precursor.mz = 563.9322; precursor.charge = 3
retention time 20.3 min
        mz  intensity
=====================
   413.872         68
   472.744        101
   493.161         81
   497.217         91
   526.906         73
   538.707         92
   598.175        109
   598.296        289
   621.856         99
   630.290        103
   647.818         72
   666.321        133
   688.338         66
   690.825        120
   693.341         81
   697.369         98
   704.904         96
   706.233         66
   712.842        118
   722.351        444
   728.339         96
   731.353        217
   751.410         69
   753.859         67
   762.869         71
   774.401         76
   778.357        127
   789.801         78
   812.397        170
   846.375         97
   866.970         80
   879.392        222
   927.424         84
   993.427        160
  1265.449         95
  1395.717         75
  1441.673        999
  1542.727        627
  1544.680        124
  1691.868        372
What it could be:
  FTFRNPDDVFREF, fairly confident, 90%
Modifications: none | Elemental formula: C79H108N20O22 | Mass error: -11.8 ppm | Intensity explained: 45% | Backbone bonds with an ion: 8 of 12 | Source protein: DnaJ homolog subfamily B member 6 (Dnajb6, O54946) | Residues: 92-104 | Protein's organism: Mus musculus | Observed mass: 1688.775 Da
Marked peaks:
| m/z | ion |
|---|---|
| 497.22 | b8(2+) |
| 598.30 | y4 |
| 647.82 | y10(2+) |
| 697.37 | y5 |
| 712.84 | y11-NH3(2+) |
| 753.86 | b12-H2O(2+) |
| 762.87 | b12(2+) |
| 812.40 | y6 |
| 927.42 | y7 |
| 993.43 | b8 |
| 1441.67 | y11 |
| 1542.73 | y12 |

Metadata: Organism of origin: Mus musculus. Undigested sample; no protease applied. The data come from timsTOF Pro.